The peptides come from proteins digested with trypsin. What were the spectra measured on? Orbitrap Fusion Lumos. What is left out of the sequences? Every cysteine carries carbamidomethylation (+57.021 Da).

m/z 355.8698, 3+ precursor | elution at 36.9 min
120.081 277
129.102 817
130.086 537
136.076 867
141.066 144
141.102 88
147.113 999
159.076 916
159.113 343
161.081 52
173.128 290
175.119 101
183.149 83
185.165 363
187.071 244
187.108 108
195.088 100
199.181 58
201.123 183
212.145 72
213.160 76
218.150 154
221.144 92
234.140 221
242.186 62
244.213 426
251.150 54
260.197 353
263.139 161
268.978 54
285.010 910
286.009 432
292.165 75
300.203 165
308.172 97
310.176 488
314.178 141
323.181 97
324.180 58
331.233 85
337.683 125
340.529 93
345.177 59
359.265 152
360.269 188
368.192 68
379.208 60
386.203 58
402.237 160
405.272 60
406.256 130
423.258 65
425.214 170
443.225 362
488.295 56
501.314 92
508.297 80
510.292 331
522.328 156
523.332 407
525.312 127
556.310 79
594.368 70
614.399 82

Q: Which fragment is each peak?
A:
y1 +K: 147.113
y2 +Y: 310.176
y3 +I: 423.258
y4 +S: 510.292
b4: 386.203
b5 +G: 443.225
b6 +I: 556.310
y1-H2O: 129.102
y1-NH3: 130.086
y2-H2O: 292.165
b3-H2O++: 120.081
b4-H2O: 368.192
b5-H2O: 425.214
imm. Y: 136.076

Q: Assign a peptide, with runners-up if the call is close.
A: KGAEGISIYK (0.99)